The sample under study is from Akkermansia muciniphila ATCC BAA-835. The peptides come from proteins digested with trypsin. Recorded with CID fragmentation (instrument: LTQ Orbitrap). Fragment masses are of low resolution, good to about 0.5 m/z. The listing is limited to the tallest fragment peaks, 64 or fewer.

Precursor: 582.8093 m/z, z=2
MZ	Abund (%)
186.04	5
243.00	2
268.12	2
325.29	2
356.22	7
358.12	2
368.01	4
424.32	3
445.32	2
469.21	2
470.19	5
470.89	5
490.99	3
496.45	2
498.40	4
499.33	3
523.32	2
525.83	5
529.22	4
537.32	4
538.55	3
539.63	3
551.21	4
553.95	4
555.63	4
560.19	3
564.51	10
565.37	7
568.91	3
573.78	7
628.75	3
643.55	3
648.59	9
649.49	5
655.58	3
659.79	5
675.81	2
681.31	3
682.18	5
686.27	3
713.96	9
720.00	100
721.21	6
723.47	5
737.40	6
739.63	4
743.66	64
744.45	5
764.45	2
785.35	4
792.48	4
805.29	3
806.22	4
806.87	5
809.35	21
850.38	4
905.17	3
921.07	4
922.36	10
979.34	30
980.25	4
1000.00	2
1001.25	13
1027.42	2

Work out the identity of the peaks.
186.04	b2
356.22	b4
809.35	y6
922.36	y7
979.34	y8
980.25	y8 iso1
1001.25	b9-NH3

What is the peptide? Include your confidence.
1) NAGLC[Carbamidomethyl]LEFLK - 99%

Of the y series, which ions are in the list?
y6, y7 and y8.

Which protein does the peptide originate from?
Anthranilate phosphoribosyltransferase (trpD, B2ULG6), residues 59 to 68.